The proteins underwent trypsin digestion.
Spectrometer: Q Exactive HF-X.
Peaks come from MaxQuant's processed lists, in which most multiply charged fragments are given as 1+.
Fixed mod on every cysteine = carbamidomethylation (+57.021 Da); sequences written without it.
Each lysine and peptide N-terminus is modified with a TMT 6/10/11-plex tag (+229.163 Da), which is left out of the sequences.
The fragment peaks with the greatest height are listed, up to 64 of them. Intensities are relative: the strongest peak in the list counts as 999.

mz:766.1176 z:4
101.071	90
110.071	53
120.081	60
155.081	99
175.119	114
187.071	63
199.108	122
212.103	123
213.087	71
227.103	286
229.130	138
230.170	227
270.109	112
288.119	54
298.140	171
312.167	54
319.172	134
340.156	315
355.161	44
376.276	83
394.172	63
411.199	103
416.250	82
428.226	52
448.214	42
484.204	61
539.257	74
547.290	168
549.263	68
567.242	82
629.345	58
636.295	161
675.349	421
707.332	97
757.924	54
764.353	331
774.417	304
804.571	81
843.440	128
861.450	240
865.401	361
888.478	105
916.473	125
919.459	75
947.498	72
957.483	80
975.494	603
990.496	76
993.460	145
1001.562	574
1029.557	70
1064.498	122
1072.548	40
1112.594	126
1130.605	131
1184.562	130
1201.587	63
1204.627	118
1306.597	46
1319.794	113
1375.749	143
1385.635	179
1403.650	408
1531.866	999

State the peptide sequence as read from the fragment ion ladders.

For precursor m/z 766.1176 and charge 4+: neutral mass 3060.441 Da.

Stepping through the y ions from the C-terminus, beginning from water plus a proton (19.018):
y1 175.119: +156.101 = R
y3 319.172: +144.053 = possibly G + S (order not shown)
y4 448.214: +129.042 = E
y5 549.263: +101.049 = T
y6 636.295: +87.032 = S
y7 707.332: +71.037 = A
y8 764.353: +57.021 = G
y9 865.401: +101.048 = T
y10 993.460: +128.059 = Q
y11 1064.498: +71.038 = A
y ion 1306.597: +242.099 = possibly N + Q (order not shown)
y ion 1403.650: +97.053 = P
What remains between the final y ion and the whole peptide (MH+)? 1657.80 = a stretch of undetermined residues

b series from the N-terminal end, starting value H+ (1.007):
b1 416.250: +415.243 = W with the terminal +229.16
b2 547.290: +131.040 = M
b3 675.349: +128.059 = Q
b4 774.417: +99.068 = V
b5 861.450: +87.033 = S
b6 975.494: +114.044 = N
b7 1072.548: +97.054 = P
b8 1201.587: +129.039 = E

Across the two ladders, b 1201.587 to the complement of y 1403.650: 457.22 = a stretch of undetermined residues

Partial sequence: WMQVSNPE[457.22]P[242.099]AQTGASTE[144.053]R.

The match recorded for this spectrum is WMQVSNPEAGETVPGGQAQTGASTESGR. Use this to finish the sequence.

- AGETV: calculated 457.217, observed 457.22
- GGQ: calculated 242.102, observed 242.099
- SG: calculated 144.053, observed 144.053
Its calculated mass is 3060.441 Da, and the precursor gives 3060.441.

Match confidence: 0.99
Fragment ions: 101.071 imm(Q); 155.081 PG internal; 175.119 y1; 187.071 GE internal; 199.108 PE-CO internal; 212.103 NP internal; 227.103 PE internal; 230.170 cleaved tag; 270.109 GET-H2O internal; 288.119 GET internal; 298.140 PEA internal; 319.172 y3; 355.161 PEAG internal; 411.199 PGGQA internal; 416.250 b1; 448.214 y4; 484.204 PEAGE internal; 539.257 PGGQAQ internal; 547.290 b2; 549.263 y5; 636.295 y6; 675.349 b3; 707.332 y7; 764.353 y8; 774.417 b4; 843.440 b5-H2O; 861.450 b5; 865.401 y9; 947.498 a6; 957.483 b6-H2O; 975.494 b6; 993.460 y10; 1064.498 y11; 1072.548 b7; 1184.562 b8-NH3; 1201.587 b8; 1306.597 y14; 1385.635 y15-H2O; 1403.650 y15